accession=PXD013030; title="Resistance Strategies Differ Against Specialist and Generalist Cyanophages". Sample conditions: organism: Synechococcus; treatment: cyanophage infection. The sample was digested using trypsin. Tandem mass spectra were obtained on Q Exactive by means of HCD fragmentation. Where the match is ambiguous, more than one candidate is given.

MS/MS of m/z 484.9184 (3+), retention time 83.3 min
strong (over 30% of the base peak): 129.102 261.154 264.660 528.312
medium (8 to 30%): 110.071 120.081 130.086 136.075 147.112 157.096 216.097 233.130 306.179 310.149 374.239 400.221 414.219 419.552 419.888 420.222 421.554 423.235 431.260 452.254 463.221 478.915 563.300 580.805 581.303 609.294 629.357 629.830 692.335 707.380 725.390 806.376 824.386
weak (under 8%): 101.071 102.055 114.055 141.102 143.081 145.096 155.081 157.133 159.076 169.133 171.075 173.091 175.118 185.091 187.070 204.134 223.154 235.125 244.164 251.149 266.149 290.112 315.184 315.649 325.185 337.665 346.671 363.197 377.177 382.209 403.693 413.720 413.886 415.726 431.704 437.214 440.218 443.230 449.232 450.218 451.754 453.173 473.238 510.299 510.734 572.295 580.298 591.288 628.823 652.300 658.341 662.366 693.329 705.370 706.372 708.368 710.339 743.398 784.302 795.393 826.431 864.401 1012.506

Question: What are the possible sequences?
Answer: TAHIGETNTPGLGGK
Assignment confidence: 0.99

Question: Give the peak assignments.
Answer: 147.112 is y1 +K | 204.134 is y2 +G | 261.154 is y3 +G | 374.239 is y4 +L | 431.260 is y5 +G | 528.312 is y6 +P | 264.660 is y6++ | 629.357 is y7 +T | 315.184 is y7++ | 743.398 is y8 +N | 173.091 is b2 +TA | 310.149 is b3 +H | 423.235 is b4 +I | 609.294 is b6 +GE | 710.339 is b7 +T | 824.386 is b8 +N | 463.221 is b9++ +T | 129.102 is y1-H2O | 130.086 is y1-NH3 | 306.179 is y7-H2O++ | 725.390 is y8-H2O | 363.197 is y8-H2O++ | 826.431 is y9-H2O | 413.720 is y9-H2O++ | 414.219 is y9-NH3++ | 1012.506 is y11-H2O | 563.300 is y12-H2O++ | 155.081 is b2-H2O | 591.288 is b6-H2O | 692.335 is b7-H2O | 346.671 is b7-H2O++ | 806.376 is b8-H2O | 403.693 is b8-H2O++ | 145.096 is a2 | 581.303 is a6 | 478.915 is precursor-H2O+++ | 159.076 is int(GE-CO) | 187.070 is int(GE) | 216.097 is int(TN) | 223.154 is int(HI-CO) | 251.149 is int(HI) | 325.185 is int(PGLG) | 382.209 is int(PGLGG) | 437.214 is int(HIGE) | 102.055 is imm. E | 110.071 is imm. H

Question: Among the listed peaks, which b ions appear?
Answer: b2, b3, b4, b6, b7, b8 and b9.